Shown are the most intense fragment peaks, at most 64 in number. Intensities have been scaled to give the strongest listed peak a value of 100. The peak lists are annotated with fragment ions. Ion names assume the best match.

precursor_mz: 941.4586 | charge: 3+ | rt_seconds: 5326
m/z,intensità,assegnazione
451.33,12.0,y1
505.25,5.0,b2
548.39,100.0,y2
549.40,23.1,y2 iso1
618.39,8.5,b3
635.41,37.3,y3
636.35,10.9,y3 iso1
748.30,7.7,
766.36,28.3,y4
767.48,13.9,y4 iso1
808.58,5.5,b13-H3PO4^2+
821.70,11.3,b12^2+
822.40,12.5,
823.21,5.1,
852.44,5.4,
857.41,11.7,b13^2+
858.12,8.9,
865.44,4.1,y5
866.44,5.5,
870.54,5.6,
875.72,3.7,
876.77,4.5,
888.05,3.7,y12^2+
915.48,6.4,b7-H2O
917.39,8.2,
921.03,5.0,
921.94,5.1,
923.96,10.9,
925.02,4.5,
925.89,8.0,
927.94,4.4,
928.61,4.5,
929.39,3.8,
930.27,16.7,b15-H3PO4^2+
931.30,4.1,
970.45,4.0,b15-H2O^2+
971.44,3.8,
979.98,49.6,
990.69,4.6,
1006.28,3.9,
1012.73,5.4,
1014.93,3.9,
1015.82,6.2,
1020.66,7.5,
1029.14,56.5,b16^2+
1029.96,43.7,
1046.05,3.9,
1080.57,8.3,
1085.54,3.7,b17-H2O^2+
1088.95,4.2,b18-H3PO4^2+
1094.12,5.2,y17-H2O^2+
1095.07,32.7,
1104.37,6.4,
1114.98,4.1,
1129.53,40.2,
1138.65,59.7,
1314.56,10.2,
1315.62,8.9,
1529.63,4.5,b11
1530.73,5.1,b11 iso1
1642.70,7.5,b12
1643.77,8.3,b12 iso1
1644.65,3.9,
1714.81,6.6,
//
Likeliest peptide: (+304.21)-AELGNSGDWS(+79.97)QIADEVMSPK(+304.21) - tentative, 55% / (+304.21)-AELGNS(+79.97)GDWSQIADEVMSPK(+304.21) - tentative, 45%
The doubt is over which residue is modified.
Protein match: Villin-1 (Vil1, Q62468)
Measured neutral mass: 2821.354 Da

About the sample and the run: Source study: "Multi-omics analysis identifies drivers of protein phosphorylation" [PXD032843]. organism=Mus musculus. Experimental condition: strain: Collaborative Cross strains (mixed in multiplex); material: kidney; treatment: fasted 6 hours; extract: Fe-NTA phosphopeptide enrichment; multiplexed samples: male and female mice of 58 Collaborative Cross strains plus pooled reference. Digestion: Lys-C. The peptide ions were fragmented by CID. Low-resolution MS/MS; allow 0.5 m/z on fragment masses.